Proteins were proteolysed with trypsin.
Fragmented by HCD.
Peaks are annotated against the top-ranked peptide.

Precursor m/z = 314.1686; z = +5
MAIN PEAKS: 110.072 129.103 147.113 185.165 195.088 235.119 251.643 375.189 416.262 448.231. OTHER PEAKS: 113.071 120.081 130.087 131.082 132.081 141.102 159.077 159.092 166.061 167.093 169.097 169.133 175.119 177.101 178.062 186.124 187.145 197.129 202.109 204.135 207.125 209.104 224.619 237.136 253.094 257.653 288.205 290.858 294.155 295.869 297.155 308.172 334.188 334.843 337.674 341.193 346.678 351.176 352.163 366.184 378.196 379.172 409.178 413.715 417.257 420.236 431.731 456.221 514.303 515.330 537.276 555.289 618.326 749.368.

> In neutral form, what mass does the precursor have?
1565.807 Da, found by subtracting 1.00728 from the m/z and multiplying the difference by 5.

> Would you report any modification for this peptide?
Negative.

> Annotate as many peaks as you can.
ion	m/z
y(1) +K	147.113
y(2) +G	204.135
y(3) +H	341.193
y(4) +D	456.221
y(5) +V	555.289
y(6)^2+ +H	346.678
y(7) +G	749.368
y(7)^2+	375.189
y(8)^2+ +I	431.731
b(2) +PH	235.119
b(3) +V	334.188
b(4) +N	448.231
b(4)^2+	224.619
y(1)-H2O	129.103
y(1)-NH3	130.087
y(2)-H2O	186.124
y(5)-H2O	537.276
y(6)-H2O^2+	337.674
y(7)-H2O^2+	366.184
b(6)-NH3^2+	294.155
a(2)	207.125
a(4)	420.236
GT-CO internal	131.082
GT internal	159.077
GH-CO internal	167.093
GH internal	195.088
HV internal	237.136
DH internal	253.094
IGH internal	308.172
HVN internal	351.176
HVD internal	352.163
imm H	110.072

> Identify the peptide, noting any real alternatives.
PHVNVGTIGHVDHGK
Match probability: 99%

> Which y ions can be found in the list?
y1, y2, y3, y4, y5, y6, y7 and y8.

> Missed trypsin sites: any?
Missed cleavages: none.